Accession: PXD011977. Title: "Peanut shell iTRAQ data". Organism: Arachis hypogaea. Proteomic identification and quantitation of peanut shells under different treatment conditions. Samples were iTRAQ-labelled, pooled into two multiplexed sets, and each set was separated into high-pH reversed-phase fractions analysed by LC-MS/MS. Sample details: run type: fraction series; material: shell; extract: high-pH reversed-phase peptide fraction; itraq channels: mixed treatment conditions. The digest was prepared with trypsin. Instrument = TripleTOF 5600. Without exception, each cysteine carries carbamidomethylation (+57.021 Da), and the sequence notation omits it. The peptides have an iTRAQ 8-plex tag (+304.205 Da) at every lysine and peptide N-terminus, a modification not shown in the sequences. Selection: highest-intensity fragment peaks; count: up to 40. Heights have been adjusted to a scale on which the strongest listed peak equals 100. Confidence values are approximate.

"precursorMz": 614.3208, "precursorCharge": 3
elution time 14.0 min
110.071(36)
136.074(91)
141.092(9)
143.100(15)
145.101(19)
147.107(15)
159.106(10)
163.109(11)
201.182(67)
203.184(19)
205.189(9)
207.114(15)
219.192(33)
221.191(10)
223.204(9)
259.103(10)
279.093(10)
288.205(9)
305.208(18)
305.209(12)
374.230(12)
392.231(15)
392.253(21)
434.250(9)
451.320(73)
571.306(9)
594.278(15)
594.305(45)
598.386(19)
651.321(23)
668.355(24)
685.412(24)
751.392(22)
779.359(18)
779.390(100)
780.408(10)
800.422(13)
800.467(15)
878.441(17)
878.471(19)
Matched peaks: {"b5": 779.390, "Y immonium": 136.074, "y1": 451.320, "b3": 594.305, "y3": 685.412, "b4": 651.321, "a5": 751.392, "b1": 392.253, "y2": 598.386, "b6": 878.441}
ID: SSDGQVYDSFK
Confidence in the match: 0.99
Not ruled out: -
Calculated monoisotopic mass: 1839.9464 Da | Precursor mass error: -3.2 ppm | Share of listed intensity explained: 47% | Cleavages seen: 8 of 10 | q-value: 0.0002 | Precursor neutral mass: 1839.941 Da | Stretches of unproven order: S2-D3, Y7-D8